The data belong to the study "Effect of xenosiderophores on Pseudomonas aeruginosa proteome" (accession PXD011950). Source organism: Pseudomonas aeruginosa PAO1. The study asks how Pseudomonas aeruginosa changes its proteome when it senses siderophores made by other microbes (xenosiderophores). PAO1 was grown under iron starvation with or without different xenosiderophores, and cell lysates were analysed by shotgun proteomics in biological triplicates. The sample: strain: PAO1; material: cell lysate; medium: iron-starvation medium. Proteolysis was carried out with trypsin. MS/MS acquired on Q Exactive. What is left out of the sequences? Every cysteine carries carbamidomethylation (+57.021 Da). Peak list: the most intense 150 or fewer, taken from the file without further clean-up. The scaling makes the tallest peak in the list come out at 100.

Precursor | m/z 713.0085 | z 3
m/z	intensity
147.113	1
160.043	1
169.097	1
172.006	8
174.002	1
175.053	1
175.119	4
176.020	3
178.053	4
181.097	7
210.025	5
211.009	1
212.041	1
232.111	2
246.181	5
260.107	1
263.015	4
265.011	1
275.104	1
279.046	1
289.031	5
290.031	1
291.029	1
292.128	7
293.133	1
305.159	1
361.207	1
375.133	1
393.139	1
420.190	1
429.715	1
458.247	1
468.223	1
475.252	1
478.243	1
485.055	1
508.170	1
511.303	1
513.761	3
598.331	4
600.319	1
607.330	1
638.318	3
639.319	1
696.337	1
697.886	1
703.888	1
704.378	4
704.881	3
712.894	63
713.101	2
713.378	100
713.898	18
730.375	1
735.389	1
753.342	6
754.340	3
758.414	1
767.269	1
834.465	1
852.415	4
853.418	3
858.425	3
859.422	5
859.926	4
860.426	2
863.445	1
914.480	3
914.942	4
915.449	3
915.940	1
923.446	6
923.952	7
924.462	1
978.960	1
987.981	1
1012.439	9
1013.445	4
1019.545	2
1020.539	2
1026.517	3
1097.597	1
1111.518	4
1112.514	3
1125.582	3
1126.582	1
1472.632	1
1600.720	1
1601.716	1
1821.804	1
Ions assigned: y1 = 147.11 | int(PA) = 169.10 | int(VC-CO) = 232.11 | y2 = 246.18 | int(VC) = 260.11 | b2-NH3 = 275.10 | b2 = 292.13 | b2 13C = 293.13 | y3 = 361.21 | int(CVD) = 375.13 | int(DYN) = 393.14 | b3 = 420.19 | b7^2 = 429.72 | y4 = 475.25 | b8^2 = 478.24 | int(DYND) = 508.17 | b9^2 = 513.76 | y5 = 638.32 | y5 13C = 639.32 | b6 = 730.38 | y6 = 753.34 | y6 13C = 754.34 | y7 = 852.42 | y7 13C = 853.42 | b7 = 858.43 | y15^2 = 859.42 | y15^2 13C = 859.93 | y15^2 13C2 = 860.43 | y16-NH3^2 = 914.94 | y16-NH3^2 13C = 915.45 | y16^2 = 923.45 | y16^2 13C = 923.95 | y17-NH3^2 = 978.96 | y8 = 1012.44 | y8 13C = 1013.45 | b9 = 1026.52 | y9 = 1111.52 | y9 13C = 1112.51 | b10 = 1125.58 | b10 13C = 1126.58
Rank 1: YQQGPRQPAVCVDYNDVK (99%)
PTMs: only the fixed ones; Monoisotopic mass: 2136.0058 Da; Precursor mass error: -1.0 ppm; Bonds covered: 14 of 17; Protein: PvdO (pvdO, Q9I185); Position in protein: 116-133